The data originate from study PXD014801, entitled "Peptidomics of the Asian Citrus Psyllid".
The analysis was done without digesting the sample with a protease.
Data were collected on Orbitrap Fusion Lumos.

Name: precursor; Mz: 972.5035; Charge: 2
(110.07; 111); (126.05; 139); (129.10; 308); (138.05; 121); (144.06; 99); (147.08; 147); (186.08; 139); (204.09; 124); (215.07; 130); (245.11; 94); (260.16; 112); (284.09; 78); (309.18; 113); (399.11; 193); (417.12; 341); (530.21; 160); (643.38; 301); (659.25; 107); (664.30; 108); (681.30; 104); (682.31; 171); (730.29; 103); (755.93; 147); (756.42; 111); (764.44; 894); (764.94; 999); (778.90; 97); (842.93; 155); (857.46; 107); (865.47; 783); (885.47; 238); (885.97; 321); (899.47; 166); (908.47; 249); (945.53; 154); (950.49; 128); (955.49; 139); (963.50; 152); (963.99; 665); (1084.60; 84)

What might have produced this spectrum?
(+42.01)-GDSDLEAIRAKRMAQIQ (0.99)

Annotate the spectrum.
| m/z | ion |
|---|---|
| 147.08 | y1 |
| 215.07 | b2 |
| 260.16 | y2 |
| 284.09 | b3-18 |
| 399.11 | b4-18 |
| 417.12 | b4 |
| 530.21 | b5 |
| 643.38 | y11^2 |
| 659.25 | b6 |
| 730.29 | b7 |
| 755.93 | y13-17^2 |
| 764.44 | y13^2 |
| 764.94 | y13^2 iso1 |
| 778.90 | b14^2 |
| 842.93 | b15^2 |
| 857.46 | y7-17 |
| 865.47 | y15^2 |
| 899.47 | b16^2 |
| 945.53 | y8 |
| 963.50 | p-18^2 |
| 963.99 | p-17^2 |
| 1084.60 | y9-17 |

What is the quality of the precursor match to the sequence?
Expected m/z 972.5020; deviation +1.5 ppm.

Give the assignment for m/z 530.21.
Peak m/z 530.21 -> b5: the first 5 residues (GDSDL), charge 1+.

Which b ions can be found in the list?
b2, b4, b5, b6, b7, b14, b15 and b16.

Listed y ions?
y1, y2, y8, y11, y13 and y15.